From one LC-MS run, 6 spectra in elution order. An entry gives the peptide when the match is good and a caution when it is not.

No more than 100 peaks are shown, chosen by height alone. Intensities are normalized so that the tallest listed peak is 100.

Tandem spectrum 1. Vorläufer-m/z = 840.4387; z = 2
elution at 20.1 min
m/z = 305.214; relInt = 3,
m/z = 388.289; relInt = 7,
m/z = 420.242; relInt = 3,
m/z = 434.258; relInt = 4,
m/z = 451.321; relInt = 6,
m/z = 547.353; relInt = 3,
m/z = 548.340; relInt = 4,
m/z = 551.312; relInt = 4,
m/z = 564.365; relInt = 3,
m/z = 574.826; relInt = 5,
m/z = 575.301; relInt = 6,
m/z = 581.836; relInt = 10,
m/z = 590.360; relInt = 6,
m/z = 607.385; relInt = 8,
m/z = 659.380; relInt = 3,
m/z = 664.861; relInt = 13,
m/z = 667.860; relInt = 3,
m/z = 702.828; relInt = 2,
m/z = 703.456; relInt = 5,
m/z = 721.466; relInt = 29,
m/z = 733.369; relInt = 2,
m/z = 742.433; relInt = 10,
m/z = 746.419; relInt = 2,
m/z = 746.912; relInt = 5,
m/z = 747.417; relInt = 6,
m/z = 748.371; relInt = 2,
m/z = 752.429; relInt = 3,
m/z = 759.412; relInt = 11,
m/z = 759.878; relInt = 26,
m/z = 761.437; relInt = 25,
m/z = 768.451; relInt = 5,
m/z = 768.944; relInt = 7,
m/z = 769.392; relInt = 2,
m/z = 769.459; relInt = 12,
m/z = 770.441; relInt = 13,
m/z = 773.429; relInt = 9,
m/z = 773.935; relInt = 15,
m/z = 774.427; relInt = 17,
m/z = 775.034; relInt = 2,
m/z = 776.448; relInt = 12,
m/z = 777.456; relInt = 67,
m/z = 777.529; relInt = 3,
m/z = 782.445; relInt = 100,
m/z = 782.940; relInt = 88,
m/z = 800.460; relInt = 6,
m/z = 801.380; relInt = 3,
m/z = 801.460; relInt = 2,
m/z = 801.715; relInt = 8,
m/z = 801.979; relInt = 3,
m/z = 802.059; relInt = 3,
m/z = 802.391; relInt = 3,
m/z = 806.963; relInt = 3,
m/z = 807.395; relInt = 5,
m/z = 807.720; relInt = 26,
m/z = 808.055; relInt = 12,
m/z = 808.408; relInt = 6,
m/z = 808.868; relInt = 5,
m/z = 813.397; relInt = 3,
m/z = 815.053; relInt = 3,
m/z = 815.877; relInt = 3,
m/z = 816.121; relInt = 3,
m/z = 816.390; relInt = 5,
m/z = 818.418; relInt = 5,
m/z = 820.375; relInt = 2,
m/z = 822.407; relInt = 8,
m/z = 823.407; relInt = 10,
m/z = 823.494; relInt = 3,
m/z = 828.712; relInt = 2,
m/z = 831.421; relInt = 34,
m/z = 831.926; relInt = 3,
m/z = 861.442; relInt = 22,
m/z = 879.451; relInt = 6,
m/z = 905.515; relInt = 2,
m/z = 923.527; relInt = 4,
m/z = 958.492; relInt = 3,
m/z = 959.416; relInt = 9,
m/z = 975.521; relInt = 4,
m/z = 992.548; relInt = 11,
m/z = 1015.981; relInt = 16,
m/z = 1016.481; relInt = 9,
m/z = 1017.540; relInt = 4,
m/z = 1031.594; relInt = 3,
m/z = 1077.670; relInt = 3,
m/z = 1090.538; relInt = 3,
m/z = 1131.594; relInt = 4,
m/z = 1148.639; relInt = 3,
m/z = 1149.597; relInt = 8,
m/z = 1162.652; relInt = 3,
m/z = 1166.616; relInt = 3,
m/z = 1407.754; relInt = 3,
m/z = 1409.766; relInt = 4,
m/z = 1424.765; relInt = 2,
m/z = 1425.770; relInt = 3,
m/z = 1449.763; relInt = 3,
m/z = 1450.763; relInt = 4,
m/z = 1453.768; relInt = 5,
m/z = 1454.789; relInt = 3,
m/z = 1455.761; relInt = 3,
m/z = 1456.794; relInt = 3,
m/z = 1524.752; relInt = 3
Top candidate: [+304.2071]-ERS[+79.9663]SDRNK[+304.2071] (0.95)
PTMs: a TMTpro tag on the N-terminus, phosphorylation on S3 and a TMTpro tag on K8; Protein: RNA-binding protein 25 (Rbm25, B2RY56); Neutral mass: 1678.863 Da; Order taken from the database: S4-D5, R6-N7
Peak assignments:
ion	m/z
intact tag	305.214
b1	434.258
y1	451.321
y2-H2O	547.353
y2-NH3	548.340
y7-H3PO4(2+)	574.826
b2	590.360
b3-H3PO4	659.380
y3-H2O	703.456
y3	721.466
b4-H3PO4	746.419
b5-H3PO4	861.442
y5-H2O	905.515
y5	923.527
b5	959.416
y6-H3PO4	992.548
b6-H3PO4	1017.540
b7-H3PO4	1131.594
y7-H3PO4	1148.639

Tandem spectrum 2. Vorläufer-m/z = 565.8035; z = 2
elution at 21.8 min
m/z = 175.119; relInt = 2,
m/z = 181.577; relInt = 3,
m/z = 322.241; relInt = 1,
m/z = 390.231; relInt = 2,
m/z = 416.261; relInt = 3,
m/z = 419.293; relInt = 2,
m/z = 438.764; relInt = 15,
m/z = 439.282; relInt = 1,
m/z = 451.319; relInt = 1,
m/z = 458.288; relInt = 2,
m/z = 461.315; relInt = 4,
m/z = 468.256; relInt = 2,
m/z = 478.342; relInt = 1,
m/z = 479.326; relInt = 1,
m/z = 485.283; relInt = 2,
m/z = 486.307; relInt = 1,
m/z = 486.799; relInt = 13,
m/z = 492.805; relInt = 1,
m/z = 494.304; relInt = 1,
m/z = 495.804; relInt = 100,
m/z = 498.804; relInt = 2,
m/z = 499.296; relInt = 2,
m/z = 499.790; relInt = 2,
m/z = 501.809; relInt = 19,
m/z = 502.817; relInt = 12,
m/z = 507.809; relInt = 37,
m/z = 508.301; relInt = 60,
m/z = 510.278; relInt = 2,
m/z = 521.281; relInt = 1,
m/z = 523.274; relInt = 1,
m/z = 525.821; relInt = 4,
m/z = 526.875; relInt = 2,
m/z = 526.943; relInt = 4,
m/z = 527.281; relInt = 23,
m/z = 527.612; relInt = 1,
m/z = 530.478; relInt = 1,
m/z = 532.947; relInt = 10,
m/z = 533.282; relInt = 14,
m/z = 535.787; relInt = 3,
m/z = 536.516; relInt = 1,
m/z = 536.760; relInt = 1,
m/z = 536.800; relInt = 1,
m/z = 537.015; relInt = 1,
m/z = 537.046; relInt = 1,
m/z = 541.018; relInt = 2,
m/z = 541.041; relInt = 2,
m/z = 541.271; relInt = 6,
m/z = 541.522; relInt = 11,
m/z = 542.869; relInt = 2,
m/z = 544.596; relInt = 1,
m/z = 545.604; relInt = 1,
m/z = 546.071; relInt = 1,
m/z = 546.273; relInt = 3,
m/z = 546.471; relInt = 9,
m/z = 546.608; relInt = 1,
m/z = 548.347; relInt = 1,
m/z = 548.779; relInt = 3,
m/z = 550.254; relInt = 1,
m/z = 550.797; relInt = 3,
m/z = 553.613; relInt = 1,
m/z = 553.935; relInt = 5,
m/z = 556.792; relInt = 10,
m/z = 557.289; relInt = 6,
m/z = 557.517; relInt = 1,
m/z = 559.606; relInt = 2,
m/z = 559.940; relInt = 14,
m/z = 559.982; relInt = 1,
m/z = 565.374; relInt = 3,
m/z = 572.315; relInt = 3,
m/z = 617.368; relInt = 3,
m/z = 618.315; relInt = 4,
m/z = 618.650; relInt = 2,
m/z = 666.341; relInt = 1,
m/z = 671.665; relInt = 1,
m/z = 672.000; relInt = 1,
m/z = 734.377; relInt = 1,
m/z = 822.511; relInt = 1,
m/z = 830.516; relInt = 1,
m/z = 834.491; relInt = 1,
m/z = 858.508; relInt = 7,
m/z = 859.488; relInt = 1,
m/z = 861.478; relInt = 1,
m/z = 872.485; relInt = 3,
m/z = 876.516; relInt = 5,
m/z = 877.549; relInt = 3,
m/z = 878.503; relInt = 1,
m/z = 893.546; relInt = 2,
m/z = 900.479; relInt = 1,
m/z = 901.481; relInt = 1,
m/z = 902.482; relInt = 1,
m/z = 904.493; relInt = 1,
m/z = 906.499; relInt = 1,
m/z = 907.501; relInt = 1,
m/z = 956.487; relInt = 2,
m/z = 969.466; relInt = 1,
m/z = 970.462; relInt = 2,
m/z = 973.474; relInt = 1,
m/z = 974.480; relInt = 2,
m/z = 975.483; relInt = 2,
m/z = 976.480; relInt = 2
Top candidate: [+304.2071]-RSS[+79.9663]GLAR (0.85)
PTMs: a TMTpro tag on the N-terminus and phosphorylation on S3; Protein: Protein FAM53B (Fam53b, Q8BGR5); Neutral mass: 1129.592 Da; Order taken from the database: G4-A6
Peak assignments:
ion	m/z
y1	175.119
y4	416.261
b1	461.315
y5-H3PO4	485.283
b2	548.347
y6-H3PO4	572.315
b3-H3PO4	617.368
b6-H3PO4	858.508
b6	956.487

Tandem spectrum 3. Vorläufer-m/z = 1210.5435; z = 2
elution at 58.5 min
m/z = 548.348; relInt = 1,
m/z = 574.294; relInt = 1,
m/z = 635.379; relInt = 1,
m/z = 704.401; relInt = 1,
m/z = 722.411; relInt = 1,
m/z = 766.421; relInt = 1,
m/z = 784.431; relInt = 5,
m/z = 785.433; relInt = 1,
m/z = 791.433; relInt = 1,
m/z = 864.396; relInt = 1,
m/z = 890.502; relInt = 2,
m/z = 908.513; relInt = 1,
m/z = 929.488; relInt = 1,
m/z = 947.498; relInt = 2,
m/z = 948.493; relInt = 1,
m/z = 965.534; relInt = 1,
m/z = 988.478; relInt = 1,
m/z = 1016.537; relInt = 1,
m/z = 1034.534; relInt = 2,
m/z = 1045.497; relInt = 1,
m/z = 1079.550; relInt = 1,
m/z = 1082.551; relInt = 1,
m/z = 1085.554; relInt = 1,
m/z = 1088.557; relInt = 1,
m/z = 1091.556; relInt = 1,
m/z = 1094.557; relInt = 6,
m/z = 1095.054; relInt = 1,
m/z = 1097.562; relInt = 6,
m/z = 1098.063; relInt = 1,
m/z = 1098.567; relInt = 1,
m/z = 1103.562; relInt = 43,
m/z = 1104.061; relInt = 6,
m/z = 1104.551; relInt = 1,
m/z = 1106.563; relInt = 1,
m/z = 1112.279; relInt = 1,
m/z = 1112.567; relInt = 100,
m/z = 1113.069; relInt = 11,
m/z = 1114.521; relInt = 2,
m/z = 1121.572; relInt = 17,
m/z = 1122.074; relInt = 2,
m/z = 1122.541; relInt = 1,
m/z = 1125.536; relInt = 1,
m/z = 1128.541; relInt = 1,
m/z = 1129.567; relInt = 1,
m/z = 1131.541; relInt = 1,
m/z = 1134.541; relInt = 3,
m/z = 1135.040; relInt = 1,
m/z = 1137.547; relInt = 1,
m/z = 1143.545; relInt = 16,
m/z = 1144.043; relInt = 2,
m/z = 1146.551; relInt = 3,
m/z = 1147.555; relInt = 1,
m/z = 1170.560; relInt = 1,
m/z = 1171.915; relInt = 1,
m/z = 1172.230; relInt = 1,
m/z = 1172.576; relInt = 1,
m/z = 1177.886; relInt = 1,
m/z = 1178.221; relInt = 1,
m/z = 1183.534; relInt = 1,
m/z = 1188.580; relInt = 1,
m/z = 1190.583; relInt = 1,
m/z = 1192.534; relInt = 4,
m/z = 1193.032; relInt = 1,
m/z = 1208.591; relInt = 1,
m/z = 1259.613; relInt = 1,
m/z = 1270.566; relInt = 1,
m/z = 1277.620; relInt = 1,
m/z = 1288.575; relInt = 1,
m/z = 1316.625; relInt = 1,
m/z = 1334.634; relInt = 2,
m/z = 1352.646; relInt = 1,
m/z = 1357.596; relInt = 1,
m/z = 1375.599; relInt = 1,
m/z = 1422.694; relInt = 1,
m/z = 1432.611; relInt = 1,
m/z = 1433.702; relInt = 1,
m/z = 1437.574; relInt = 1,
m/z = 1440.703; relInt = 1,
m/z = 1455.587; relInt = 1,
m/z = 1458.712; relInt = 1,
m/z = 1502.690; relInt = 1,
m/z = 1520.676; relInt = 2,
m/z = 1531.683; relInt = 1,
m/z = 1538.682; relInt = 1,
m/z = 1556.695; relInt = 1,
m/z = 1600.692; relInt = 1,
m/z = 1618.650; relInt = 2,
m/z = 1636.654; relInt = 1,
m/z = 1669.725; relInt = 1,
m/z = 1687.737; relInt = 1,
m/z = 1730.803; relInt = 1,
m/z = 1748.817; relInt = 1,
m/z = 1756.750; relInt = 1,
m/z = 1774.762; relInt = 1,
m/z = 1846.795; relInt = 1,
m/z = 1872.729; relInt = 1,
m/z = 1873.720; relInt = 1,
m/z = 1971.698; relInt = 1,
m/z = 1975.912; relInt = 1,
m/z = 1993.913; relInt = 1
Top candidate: [+304.2071]-S[+79.9663]RSSSVGSS[+79.9663]SSYPISSAGPR (0.15); or [+304.2071]-SRS[+79.9663]SSVGSS[+79.9663]SSYPISSAGPR (0.10); or [+304.2071]-SRSS[+79.9663]SVGSS[+79.9663]SSYPISSAGPR (0.10); or [+304.2071]-SRSSS[+79.9663]VGSS[+79.9663]SSYPISSAGPR (0.10)
Neutral mass: 2419.072 Da
Peak assignments under the best match:
ion	m/z
y6	574.294
b4-H3PO4	704.401
y8-H2O	766.421
y8	784.431
y8 M+1	785.433
b5-H3PO4	791.433
b6-H3PO4	890.502
y9-H2O	929.488
y9	947.498
y9 M+1	948.493
b6	988.478
y10	1034.534
b7	1045.497
y11-H2O	1103.562
b8-H2O	1114.521
y11	1121.572
y12-H3PO4	1190.583
y12-H2O	1270.566
y13-H3PO4	1277.620
y12	1288.575
y14-H3PO4	1334.634
y13-H2O	1357.596
y13	1375.599
y14	1432.611
y15-H3PO4	1433.702
b11-H2O	1455.587
y15	1531.683
b12-H3PO4	1538.682
y16-H2O	1600.692
b12-H2O	1618.650
b12	1636.654
y17-H2O	1687.737
b14-H3PO4	1748.817
y18-H2O	1774.762
b14	1846.795
b17-H3PO4	1993.913

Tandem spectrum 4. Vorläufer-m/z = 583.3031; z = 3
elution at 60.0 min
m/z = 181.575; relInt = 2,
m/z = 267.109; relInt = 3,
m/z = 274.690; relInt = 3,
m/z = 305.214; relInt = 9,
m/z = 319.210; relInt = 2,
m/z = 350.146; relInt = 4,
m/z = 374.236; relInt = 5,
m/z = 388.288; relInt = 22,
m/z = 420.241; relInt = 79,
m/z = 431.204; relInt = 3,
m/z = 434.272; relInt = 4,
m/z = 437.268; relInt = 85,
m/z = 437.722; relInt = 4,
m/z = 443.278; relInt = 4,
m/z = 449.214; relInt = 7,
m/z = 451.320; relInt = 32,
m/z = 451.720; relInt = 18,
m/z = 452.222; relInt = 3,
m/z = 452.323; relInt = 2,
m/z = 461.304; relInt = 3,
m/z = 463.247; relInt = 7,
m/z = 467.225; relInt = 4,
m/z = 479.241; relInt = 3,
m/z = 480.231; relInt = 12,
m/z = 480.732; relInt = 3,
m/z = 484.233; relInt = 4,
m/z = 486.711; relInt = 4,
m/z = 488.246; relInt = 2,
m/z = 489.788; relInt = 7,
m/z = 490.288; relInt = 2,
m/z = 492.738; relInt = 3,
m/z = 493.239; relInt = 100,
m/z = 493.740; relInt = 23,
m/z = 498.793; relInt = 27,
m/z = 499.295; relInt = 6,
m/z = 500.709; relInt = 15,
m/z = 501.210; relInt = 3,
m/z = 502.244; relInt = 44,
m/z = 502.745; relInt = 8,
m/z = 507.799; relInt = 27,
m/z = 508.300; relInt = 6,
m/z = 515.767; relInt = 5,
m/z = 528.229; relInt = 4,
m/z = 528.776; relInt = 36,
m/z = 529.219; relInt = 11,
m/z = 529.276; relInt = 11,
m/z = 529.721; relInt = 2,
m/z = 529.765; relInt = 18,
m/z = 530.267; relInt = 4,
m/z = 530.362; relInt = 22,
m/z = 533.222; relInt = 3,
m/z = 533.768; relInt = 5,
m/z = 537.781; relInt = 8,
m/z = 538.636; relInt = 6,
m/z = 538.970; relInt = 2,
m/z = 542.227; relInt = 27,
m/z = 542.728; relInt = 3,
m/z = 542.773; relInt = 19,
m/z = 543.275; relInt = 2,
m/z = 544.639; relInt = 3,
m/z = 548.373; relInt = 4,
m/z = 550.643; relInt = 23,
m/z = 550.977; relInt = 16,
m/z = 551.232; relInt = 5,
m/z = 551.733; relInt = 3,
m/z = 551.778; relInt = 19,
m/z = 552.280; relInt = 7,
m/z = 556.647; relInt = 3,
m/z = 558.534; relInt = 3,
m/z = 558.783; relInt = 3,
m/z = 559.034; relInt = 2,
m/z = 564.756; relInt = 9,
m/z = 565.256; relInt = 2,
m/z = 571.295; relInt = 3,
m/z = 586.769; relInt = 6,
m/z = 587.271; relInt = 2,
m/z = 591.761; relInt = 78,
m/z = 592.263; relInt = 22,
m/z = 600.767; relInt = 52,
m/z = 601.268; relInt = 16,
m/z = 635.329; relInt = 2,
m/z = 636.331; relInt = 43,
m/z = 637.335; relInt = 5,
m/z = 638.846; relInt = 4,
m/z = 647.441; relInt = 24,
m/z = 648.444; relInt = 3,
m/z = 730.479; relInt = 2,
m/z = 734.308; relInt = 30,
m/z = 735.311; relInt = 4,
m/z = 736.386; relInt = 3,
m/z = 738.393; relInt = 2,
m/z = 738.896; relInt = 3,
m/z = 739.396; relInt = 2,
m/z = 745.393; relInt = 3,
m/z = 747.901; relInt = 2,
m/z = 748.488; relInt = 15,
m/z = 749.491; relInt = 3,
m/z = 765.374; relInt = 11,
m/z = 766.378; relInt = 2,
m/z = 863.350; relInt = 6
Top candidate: [+304.2071]-S[+79.9663]FDEHTVPK[+304.2071] (0.99)
PTMs: a TMTpro tag on the N-terminus, phosphorylation on S1 and a TMTpro tag on K9; Protein: Supervillin (Svil, Q8K4L3); Neutral mass: 1746.887 Da; Order taken from the database: F2-D3
Peak assignments:
ion	m/z
int(EH)	267.109
y2(2+)	274.690
intact tag	305.214
y5-H2O(2+)	434.272
y5(2+)	443.278
y1	451.320
b5-H3PO4(2+)	451.720
b5-H3PO4(2+) M+1	452.222
y1 M+1	452.323
int(EHTV)	467.225
y6-H2O(2+)	498.793
y6-H2O(2+) M+1	499.295
b5(2+)	500.709
b5(2+) M+1	501.210
b6-H3PO4(2+)	502.244
b6-H3PO4(2+) M+1	502.745
y6(2+)	507.799
y6(2+) M+1	508.300
y2-H2O	530.362
b6-H2O(2+)	542.227
b6-H2O(2+) M+1	542.728
y2	548.373
parent-H3PO4(3+)	550.643
parent-H3PO4(3+) M+1	550.977
b6(2+)	551.232
b6(2+) M+1	551.733
b7-H3PO4(2+)	551.778
b7-H3PO4(2+) M+1	552.280
b7-H2O(2+)	591.761
b7-H2O(2+) M+1	592.263
b7(2+)	600.767
b7(2+) M+1	601.268
b3-H3PO4	636.331
b3-H3PO4 M+1	637.335
y8(2+)	638.846
y3	647.441
y3 M+1	648.444
y4-H2O	730.479
b3	734.308
b3 M+1	735.311
y4	748.488
y4 M+1	749.491
b4-H3PO4	765.374
b4-H3PO4 M+1	766.378
b4	863.350

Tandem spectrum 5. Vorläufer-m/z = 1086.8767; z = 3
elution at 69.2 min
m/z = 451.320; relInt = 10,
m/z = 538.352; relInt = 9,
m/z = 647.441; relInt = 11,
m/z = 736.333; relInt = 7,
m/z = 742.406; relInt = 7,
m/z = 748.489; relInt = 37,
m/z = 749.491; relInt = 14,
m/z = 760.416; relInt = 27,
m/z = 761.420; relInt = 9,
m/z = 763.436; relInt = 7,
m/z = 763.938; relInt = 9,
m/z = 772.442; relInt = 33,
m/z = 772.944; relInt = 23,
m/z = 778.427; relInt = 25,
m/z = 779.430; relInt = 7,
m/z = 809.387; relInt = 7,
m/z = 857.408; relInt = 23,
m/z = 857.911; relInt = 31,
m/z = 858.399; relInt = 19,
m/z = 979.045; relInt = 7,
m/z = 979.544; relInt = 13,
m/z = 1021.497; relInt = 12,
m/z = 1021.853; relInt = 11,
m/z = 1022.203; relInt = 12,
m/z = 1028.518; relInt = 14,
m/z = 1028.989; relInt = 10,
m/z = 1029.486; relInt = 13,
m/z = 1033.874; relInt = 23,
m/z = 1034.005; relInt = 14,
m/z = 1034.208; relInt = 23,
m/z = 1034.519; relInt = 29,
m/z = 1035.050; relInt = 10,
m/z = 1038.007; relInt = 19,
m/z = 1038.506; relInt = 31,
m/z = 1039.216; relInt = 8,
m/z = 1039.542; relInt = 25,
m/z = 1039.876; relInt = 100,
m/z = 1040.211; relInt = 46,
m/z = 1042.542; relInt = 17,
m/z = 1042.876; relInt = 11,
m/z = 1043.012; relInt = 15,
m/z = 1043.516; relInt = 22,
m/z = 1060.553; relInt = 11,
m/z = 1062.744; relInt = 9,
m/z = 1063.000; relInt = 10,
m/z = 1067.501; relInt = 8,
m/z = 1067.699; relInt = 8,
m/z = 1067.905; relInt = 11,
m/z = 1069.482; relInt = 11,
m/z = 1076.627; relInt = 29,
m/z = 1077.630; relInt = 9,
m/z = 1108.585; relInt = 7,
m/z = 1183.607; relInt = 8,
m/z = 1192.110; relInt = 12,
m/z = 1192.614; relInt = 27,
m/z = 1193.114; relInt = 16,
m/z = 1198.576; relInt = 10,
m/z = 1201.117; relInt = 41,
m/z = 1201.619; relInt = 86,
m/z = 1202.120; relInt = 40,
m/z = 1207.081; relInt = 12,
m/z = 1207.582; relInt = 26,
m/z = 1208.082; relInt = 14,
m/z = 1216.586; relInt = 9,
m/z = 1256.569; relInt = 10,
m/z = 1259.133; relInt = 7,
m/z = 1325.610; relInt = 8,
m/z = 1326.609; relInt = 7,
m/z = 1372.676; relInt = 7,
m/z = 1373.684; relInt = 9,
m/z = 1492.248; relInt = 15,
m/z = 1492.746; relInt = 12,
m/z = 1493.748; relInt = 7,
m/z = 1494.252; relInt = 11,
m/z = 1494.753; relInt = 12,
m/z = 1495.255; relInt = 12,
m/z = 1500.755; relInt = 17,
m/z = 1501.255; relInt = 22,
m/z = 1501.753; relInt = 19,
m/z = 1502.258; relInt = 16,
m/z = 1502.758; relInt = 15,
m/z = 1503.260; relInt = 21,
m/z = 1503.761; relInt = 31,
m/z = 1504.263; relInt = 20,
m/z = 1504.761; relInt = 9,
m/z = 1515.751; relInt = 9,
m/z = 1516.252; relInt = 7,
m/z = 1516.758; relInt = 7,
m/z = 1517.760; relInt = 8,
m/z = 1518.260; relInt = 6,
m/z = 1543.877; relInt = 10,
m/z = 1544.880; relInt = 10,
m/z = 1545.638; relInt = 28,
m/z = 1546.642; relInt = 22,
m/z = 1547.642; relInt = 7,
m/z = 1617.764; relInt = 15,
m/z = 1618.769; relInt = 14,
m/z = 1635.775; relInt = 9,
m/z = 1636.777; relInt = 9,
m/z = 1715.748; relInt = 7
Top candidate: [+304.2071]-LGTS[+79.9663]DGEEERQEPRVDAGAEPISK[+304.2071] (0.55); or [+304.2071]-LGT[+79.9663]SDGEEERQEPRVDAGAEPISK[+304.2071] (0.35)
Protein: tRNA methyltransferase 10 homolog A (Trmt10a, Q8C1Z8); Neutral mass: 3257.608 Da
Peak assignments under the best match:
ion	m/z
y1	451.320
y2	538.352
y4	748.489
y4 M+1	749.491
b5-H3PO4	760.416
b5-H3PO4 M+1	761.420
y12-H2O(2+)	763.436
y12-H2O(2+) M+1	763.938
y12(2+)	772.442
y12(2+) M+1	772.944
b12-H3PO4(2+)	809.387
b13-H3PO4(2+)	857.911
b5	858.399
y15(2+)	979.045
y15(2+) M+1	979.544
y16-NH3(2+)	1035.050
b16-H3PO4(2+)	1043.012
b16-H3PO4(2+) M+1	1043.516
y8	1076.627
y8 M+1	1077.630
y19-H2O(2+)	1192.110
y19-NH3(2+)	1192.614
y19-NH3(2+) M+1	1193.114
y19(2+)	1201.117
y19(2+) M+1	1201.619
y19(2+) M+2	1202.120
b20-H3PO4(2+)	1207.081
b20-H3PO4(2+) M+1	1207.582
b20-H3PO4(2+) M+2	1208.082
y12	1543.877
y12 M+1	1544.880
b12-H3PO4	1617.764
b12-H3PO4 M+1	1618.769
b12	1715.748

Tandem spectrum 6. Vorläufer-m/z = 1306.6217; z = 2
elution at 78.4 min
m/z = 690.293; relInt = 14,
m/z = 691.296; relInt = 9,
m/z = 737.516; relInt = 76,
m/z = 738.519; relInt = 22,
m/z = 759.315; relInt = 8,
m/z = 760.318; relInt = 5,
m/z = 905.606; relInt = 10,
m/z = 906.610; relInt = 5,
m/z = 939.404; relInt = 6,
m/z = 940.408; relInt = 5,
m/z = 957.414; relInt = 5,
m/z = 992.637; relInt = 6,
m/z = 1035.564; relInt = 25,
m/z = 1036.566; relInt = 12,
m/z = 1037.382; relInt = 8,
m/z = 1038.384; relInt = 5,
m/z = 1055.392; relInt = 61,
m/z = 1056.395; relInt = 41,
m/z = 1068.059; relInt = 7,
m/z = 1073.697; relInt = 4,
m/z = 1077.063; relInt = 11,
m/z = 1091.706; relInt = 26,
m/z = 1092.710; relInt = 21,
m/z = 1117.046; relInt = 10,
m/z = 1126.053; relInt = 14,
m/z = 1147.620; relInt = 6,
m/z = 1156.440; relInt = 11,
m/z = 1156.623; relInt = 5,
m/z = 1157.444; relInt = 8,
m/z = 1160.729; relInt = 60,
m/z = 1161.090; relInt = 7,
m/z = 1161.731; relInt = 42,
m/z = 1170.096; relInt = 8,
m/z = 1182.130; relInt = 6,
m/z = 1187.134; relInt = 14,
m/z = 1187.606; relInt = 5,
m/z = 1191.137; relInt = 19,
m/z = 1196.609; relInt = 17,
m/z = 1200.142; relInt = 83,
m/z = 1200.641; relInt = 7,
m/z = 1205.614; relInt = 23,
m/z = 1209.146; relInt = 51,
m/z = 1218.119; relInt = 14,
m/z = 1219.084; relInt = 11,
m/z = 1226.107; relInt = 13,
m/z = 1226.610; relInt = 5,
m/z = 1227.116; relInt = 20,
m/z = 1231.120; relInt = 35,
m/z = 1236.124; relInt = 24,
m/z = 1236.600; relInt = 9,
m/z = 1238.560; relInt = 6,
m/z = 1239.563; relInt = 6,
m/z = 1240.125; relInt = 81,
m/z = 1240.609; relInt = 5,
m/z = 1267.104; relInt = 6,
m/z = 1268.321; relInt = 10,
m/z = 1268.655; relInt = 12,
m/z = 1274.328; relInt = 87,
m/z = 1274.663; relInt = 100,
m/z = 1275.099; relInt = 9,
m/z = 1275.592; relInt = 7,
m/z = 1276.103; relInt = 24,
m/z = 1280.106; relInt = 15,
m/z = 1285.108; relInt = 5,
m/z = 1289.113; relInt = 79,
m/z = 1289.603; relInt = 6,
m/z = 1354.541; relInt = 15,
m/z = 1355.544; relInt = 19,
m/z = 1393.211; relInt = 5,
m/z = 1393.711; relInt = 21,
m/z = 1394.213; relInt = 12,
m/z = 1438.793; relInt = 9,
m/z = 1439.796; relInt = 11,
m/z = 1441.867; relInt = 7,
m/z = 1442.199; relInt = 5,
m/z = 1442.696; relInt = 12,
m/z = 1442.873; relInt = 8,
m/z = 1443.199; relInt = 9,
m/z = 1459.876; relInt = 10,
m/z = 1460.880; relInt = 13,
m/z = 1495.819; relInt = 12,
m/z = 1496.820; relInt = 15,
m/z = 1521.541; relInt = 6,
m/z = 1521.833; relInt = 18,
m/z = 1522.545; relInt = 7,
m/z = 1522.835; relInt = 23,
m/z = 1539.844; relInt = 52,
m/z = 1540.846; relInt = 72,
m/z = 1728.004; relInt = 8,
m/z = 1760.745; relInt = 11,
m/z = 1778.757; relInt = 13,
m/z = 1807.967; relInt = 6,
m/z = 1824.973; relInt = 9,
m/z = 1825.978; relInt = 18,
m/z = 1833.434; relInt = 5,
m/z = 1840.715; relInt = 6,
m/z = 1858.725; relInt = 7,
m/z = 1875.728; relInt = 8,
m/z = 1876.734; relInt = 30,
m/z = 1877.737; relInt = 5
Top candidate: [+304.2071]-K[+304.2071]PASVS[+79.9663]PTTPTS[+79.9663]PTEGEAS (0.98)
PTMs: a TMTpro tag on the N-terminus, a TMTpro tag on K1, phosphorylation on S6 and phosphorylation on S12; Protein: Cytoplasmic dynein 1 light intermediate chain 1 (Dync1li1, Q8R1Q8); Neutral mass: 2611.229 Da; Order taken from the database: P2-A3, P7-T8, P10-S12, P13-S19
Peak assignments:
ion	m/z
y7	690.293
y7 M+1	691.296
b1	737.516
b1 M+1	738.519
y8-H3PO4	759.315
y8-H3PO4 M+1	760.318
b3	905.606
b3 M+1	906.610
y10-H3PO4	957.414
b4	992.637
y10-H2O	1037.382
y10-H2O M+1	1038.384
y10	1055.392
y10 M+1	1056.395
b5-H2O	1073.697
b5	1091.706
b5 M+1	1092.710
b15-NH3(2+)	1117.046
y11	1156.440
y11 M+1	1157.444
b6-H3PO4	1160.729
b6-H3PO4 M+1	1161.731
y13	1354.541
y13 M+1	1355.544
b8-H2O	1438.793
b8-H2O M+1	1439.796
b9-H3PO4	1459.876
b9-H3PO4 M+1	1460.880
y14	1521.541
y14 M+1	1522.545
b9-H2O	1539.844
b9-H2O M+1	1540.846
b12-H3PO4	1824.973
b12-H3PO4 M+1	1825.978
y18	1875.728

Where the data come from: The analysed material came from Mus musculus. Cells lysed in urea buffer, reduced, alkylated, digested with LysC and trypsin, TMTpro 16-plex labelled and pooled. Phosphopeptides enriched by sequential metal oxide affinity chromatography (SMOAC), basic reversed-phase fractionated, analysed on an Orbitrap Eclipse with HCD MS2 or SPS MS3. The sample: material: bone marrow-derived macrophages. The protease used was trypsin. Fragmentation: CID; instrument: Orbitrap Eclipse.